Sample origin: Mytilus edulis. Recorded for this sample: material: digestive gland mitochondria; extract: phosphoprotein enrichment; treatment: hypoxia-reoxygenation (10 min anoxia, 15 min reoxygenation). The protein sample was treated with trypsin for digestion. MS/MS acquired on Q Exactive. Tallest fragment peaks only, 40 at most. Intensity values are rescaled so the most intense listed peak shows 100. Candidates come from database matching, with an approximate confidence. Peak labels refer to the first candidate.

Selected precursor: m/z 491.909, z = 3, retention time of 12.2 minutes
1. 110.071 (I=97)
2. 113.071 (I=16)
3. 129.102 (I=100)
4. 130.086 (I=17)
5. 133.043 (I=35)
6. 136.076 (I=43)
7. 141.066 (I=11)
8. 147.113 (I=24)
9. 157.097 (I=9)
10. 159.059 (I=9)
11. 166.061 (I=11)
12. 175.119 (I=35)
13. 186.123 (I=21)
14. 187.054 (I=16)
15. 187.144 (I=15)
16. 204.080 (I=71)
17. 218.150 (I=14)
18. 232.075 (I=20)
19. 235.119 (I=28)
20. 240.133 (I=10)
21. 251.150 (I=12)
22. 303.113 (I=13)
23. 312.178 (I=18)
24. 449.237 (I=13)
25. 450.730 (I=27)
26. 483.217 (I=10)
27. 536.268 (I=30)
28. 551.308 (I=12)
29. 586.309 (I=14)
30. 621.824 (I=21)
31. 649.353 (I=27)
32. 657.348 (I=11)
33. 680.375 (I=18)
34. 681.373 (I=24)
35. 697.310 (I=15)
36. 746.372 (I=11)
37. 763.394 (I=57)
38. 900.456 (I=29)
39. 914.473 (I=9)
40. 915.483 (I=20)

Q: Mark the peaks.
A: imm(H) 110.071, a1 133.043, y1 175.119, a2 204.080, b2 232.075, internal LH 251.150, b3 303.113, y2 312.178, y3 449.237, y7^2 450.730, y4 536.268, y10^2 586.309, y11^2 621.824, y5 649.353, y12^2 657.348, y6-NH3 746.372, y6 763.394, y7 900.456

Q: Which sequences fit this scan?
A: C(+57.02)AAGTLHNLSHHR (very high, 99%)

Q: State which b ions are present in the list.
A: b2 and b3.

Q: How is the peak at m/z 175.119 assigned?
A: The annotation at m/z 175.119 is y1, which stands for the last residue (R), charge 1+.

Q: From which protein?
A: CTNNB1 (MEDL_30816, A0A8S3S9Q1), residues 94 to 106.

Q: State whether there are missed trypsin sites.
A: None present.